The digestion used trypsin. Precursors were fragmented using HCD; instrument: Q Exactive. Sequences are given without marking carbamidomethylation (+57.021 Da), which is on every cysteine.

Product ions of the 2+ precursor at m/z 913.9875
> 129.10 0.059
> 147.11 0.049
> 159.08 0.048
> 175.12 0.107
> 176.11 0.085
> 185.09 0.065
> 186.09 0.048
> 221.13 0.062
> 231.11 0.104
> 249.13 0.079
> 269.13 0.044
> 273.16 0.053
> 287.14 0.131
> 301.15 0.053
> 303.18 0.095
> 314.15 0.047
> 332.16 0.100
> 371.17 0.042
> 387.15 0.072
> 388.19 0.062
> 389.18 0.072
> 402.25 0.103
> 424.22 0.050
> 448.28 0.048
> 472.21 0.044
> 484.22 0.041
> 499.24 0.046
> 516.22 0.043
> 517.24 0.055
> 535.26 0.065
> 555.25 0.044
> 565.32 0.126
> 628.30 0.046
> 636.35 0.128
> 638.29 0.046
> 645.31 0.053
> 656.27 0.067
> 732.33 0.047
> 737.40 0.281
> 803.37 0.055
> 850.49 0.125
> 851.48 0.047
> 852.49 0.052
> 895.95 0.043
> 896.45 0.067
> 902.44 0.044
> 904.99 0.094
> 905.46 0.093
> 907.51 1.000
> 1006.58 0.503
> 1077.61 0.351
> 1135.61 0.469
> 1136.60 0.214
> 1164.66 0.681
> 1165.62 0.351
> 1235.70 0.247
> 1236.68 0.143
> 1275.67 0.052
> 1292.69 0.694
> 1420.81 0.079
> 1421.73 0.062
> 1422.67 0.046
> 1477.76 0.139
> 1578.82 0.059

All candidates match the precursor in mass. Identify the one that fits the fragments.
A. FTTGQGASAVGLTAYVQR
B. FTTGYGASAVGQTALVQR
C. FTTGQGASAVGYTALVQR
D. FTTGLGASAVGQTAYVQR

Choice A, FTTGQGASAVGLTAYVQR. Looking at matched b and y ions, we get 17 for A, 7 for B, 14 for C and 10 for D.

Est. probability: 99%
Ion assignments: 159.08 is int(TG), 175.12 is y1, 186.09 is int(GQ), 221.13 is a2, 231.11 is b2-18, 249.13 is b2, 269.13 is int(TGQ-18), 287.14 is int(TGQ), 303.18 is y2, 314.15 is int(GQGA), 332.16 is b3-18, 389.18 is b4-18, 402.25 is y3, 517.24 is b5-18, 535.26 is b5, 565.32 is y4, 636.35 is y5, 645.31 is b7-18, 732.33 is b8-18, 737.40 is y6, 803.37 is b9-18, 850.49 is y7, 902.44 is b10-18, 904.99 is precursor-18^2, 905.46 is precursor-17^2, 907.51 is y8, 1006.58 is y9, 1077.61 is y10, 1164.66 is y11, 1235.70 is y12, 1275.67 is y13-17, 1292.69 is y13, 1477.76 is y15, 1578.82 is y16